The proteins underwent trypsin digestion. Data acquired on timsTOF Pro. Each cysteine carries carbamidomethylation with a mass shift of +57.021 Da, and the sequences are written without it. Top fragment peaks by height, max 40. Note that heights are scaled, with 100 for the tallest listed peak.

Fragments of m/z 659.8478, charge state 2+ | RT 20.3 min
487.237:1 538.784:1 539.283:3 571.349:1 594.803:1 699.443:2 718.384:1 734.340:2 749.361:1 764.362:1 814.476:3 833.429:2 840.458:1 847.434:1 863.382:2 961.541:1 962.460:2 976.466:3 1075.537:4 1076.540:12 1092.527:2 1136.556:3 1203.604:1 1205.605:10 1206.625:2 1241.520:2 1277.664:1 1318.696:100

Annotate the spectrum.
y9++ = 538.784, y5 = 571.349, y10-NH3++ = 594.803, y6 = 699.443, y7 = 814.476, b7 = 847.434, y8 = 961.541, b8 = 976.466, b9 = 1075.537, y10 = 1205.605, prec = 1318.696

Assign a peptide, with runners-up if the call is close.
IEDFDKVEVPK (0.99)